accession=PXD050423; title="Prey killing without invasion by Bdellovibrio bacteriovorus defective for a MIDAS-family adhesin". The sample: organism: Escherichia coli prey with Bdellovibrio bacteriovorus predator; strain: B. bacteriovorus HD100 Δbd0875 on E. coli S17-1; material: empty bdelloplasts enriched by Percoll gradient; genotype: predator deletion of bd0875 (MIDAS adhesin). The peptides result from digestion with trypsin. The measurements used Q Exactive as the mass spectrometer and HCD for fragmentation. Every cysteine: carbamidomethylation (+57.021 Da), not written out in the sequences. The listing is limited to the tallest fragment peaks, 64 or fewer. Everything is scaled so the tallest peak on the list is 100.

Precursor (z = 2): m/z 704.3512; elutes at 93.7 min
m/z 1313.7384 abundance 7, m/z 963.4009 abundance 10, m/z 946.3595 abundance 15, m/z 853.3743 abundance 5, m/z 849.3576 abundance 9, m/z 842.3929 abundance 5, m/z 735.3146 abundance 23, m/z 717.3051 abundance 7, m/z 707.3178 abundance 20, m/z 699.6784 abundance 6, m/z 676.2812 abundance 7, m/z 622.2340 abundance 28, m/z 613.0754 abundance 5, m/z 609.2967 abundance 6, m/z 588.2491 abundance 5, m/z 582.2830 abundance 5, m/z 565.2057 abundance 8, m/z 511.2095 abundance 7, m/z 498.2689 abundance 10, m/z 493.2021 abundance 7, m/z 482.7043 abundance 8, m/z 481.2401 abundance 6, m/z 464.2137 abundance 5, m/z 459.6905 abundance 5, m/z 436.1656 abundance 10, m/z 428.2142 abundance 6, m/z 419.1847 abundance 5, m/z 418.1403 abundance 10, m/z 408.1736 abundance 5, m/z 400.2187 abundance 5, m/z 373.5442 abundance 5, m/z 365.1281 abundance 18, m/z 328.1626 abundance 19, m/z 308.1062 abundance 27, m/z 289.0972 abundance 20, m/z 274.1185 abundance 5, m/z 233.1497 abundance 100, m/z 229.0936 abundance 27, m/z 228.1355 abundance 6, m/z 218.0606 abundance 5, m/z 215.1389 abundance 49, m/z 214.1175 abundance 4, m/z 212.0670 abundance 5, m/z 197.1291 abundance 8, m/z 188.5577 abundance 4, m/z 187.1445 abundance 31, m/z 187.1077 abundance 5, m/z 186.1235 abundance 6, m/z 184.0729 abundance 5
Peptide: FCGAEGLNNVITL (0.99)
Mass error: +1.0 ppm
Matched intensity: 67%
Bond coverage: 9 of 12
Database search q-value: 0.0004
Specificity: one end was not made by the enzyme
Residues the ladder does not order: F1-C2, V10-I11, T12-L13
Fragment matches:
m/z 1313.7384 abundance 7 assignment ?, m/z 963.4009 abundance 10 assignment b9, m/z 946.3595 abundance 15 assignment ?, m/z 853.3743 abundance 5 assignment ?, m/z 849.3576 abundance 9 assignment b8, m/z 842.3929 abundance 5 assignment ?, m/z 735.3146 abundance 23 assignment b7, m/z 717.3051 abundance 7 assignment b7-H2O, m/z 707.3178 abundance 20 assignment a7, m/z 699.6784 abundance 6 assignment ?, m/z 676.2812 abundance 7 assignment ?, m/z 622.2340 abundance 28 assignment b6, m/z 613.0754 abundance 5 assignment ?, m/z 609.2967 abundance 6 assignment ?, m/z 588.2491 abundance 5 assignment ?, m/z 582.2830 abundance 5 assignment ?, m/z 565.2057 abundance 8 assignment b5, m/z 511.2095 abundance 7 assignment ?, m/z 498.2689 abundance 10 assignment ?, m/z 493.2021 abundance 7 assignment ?, m/z 482.7043 abundance 8 assignment ?, m/z 481.2401 abundance 6 assignment ?, m/z 464.2137 abundance 5 assignment ?, m/z 459.6905 abundance 5 assignment ?, m/z 436.1656 abundance 10 assignment b4, m/z 428.2142 abundance 6 assignment ?, m/z 419.1847 abundance 5 assignment ?, m/z 418.1403 abundance 10 assignment internal CGAE, m/z 408.1736 abundance 5 assignment a4, m/z 400.2187 abundance 5 assignment ?, m/z 373.5442 abundance 5 assignment ?, m/z 365.1281 abundance 18 assignment b3, m/z 328.1626 abundance 19 assignment internal NNV, m/z 308.1062 abundance 27 assignment b2, m/z 289.0972 abundance 20 assignment internal CGA, m/z 274.1185 abundance 5 assignment ?, m/z 233.1497 abundance 100 assignment y2, m/z 229.0936 abundance 27 assignment internal NN, m/z 228.1355 abundance 6 assignment internal LN, m/z 218.0606 abundance 5 assignment internal CG, m/z 215.1389 abundance 49 assignment y2-H2O, m/z 214.1175 abundance 4 assignment internal NV, m/z 212.0670 abundance 5 assignment ?, m/z 197.1291 abundance 8 assignment ?, m/z 188.5577 abundance 4 assignment ?, m/z 187.1445 abundance 31 assignment ?, m/z 187.1077 abundance 5 assignment ?, m/z 186.1235 abundance 6 assignment internal NV-CO, m/z 184.0729 abundance 5 assignment ?